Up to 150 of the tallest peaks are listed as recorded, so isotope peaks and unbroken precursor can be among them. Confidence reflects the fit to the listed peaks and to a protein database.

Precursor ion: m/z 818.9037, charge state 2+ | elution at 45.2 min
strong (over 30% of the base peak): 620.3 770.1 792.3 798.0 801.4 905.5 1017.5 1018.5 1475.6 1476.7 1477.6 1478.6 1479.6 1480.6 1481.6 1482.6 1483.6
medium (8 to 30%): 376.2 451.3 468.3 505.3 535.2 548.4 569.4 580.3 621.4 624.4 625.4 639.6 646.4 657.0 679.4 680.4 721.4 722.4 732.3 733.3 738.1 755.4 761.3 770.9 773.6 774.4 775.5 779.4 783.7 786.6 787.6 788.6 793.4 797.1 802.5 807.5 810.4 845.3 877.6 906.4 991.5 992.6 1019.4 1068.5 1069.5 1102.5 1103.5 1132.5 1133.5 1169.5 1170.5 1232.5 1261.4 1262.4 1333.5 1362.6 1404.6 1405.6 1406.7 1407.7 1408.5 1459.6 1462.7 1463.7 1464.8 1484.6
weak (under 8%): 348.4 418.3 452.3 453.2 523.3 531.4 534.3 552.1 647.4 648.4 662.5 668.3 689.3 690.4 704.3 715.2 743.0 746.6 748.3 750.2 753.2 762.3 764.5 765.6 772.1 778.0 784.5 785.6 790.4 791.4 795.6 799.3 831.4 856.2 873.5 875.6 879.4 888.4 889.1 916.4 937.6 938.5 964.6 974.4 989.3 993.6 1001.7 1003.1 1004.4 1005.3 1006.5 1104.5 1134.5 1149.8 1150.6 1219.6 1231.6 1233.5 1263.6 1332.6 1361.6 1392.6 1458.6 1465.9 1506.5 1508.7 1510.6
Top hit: (+304.21)-AEDTAIYYC(+57.02)AR
Estimated confidence: firm, 99%
Could also be: none found
Mods: a TMTpro tag on the N-terminus and carbamidomethylation on C9 | Molecular formula: C65[13C]7H110N16[15N]2O23S | Theoretical neutral mass: 1635.7887 Da | Precursor mass error: +2.5 ppm | Cleavages seen: 9 of 10 | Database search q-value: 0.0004 | Measured neutral mass: 1635.793 Da | Order taken from the database: C9-A10
Ion assignments: 376.2 -> b1; 505.3 -> b2; 620.3 -> b3; 621.4 -> b3+i; 721.4 -> b4; 732.3 -> y5; 733.3 -> y5+i; 792.3 -> b5; 793.4 -> b5+i; 845.3 -> y6; 905.5 -> b6; 906.4 -> b6+i; 916.4 -> y7; 1017.5 -> y8; 1068.5 -> b7; 1069.5 -> b7+i; 1132.5 -> y9; 1133.5 -> y9+i; 1231.6 -> b8; 1261.4 -> y10; 1262.4 -> y10+i; 1462.7 -> b10; 1463.7 -> b10+i

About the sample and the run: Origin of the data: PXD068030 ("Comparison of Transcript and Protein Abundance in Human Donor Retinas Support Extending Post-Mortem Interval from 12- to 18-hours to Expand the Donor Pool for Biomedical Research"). In terms of species, the sample is from Homo sapiens. Conditions of this sample: material: retina (macular punch inferior to fovea); mixed in multiplex: post-mortem interval 12 h and 18 h, 7 donors; fraction: high pH fraction 20% acetonitrile. Digest: trypsin. The measurements used Orbitrap Eclipse as the mass spectrometer and CID for fragmentation. Fragments were measured at unit resolution, so match them within 0.5 m/z.